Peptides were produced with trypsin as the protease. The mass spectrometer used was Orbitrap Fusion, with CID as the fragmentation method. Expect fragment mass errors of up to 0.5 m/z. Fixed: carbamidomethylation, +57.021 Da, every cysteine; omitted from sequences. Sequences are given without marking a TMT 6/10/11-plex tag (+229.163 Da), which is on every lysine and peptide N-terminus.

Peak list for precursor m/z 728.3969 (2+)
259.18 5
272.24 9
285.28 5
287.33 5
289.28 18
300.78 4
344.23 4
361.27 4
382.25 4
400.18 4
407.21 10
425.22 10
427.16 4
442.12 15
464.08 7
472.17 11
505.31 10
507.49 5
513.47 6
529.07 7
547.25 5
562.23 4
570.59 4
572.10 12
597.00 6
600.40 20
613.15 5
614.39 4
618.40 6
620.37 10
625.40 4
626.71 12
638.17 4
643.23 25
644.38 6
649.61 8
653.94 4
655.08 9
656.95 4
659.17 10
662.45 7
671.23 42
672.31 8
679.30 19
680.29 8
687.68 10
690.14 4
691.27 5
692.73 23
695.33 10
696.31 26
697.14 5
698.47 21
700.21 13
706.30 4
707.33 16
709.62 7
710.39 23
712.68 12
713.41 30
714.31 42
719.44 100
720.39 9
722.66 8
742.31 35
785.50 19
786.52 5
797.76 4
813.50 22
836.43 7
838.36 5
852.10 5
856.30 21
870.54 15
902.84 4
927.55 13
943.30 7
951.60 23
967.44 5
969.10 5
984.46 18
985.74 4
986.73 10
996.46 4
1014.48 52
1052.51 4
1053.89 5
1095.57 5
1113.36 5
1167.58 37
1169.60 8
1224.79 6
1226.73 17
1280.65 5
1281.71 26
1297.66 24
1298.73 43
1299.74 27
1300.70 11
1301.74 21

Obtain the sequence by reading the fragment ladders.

A precursor at m/z 728.3969 with charge 2+ means a neutral mass of 1454.779 Da.

We read the y series from the C-terminus, starting from water plus a proton (19.018):
y 442.12: +423.10 = an unassigned stretch
y 714.31: +272.19 = an unassigned stretch
y 785.50: +71.19 = A
y 856.30: +70.80 = A
y 984.46: +128.16 = Q
y 1169.60: +185.14 = tentatively A + N, or G + Q, order unknown
Whole peptide (MH+) minus the last y ion: 286.19 = G with the terminal +229.16

In the b series, reading runs from the N-terminus and begins at a proton (1.007):
b1 287.33: +286.32 = G with the terminal +229.16
b2 344.23: +56.90 = G
b3 472.17: +127.94 = Q
b4 600.40: +128.23 = Q
b5 671.23: +70.83 = A
b6 742.31: +71.08 = A
b7 813.50: +71.19 = A
b8 870.54: +57.04 = G
b9 927.55: +57.01 = G
b10 1014.48: +86.93 = S
b12 1224.79: +210.31 = tentatively L/I + P, order unknown
b13 1281.71: +56.92 = G
Whole peptide (MH+, less water) minus the last b ion: 156.07 = R

That gives GGQQAAAGGS<gap 210.31>GR; these steps do not settle the rest.

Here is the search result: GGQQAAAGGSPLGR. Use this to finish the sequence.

210.31: PL, 210.137 by calculation
The whole peptide comes to 1454.779 Da, against 1454.779 measured.

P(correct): 99%
Peak identities:
- 259.18: a1
- 287.33: b1
- 344.23: b2
- 425.22: y4-NH3
- 442.12: y4
- 472.17: b3
- 600.40: b4
- 625.40: y7-H2O
- 643.23: y7 or a5
- 671.23: b5
- 672.31: b5 iso1
- 696.31: y8-H2O
- 697.14: y8-H2O iso1
- 714.31: y8
- 719.44: prec-H2O(2+)
- 742.31: b6
- 785.50: y9
- 786.52: y9 iso1
- 813.50: b7
- 838.36: y10-H2O
- 856.30: y10
- 870.54: b8
- 927.55: b9
- 967.44: y11-NH3
- 984.46: y11
- 996.46: b10-H2O
- 1014.48: b10
- 1095.57: y12-NH3
- 1169.60: y13
- 1224.79: b12
- 1281.71: b13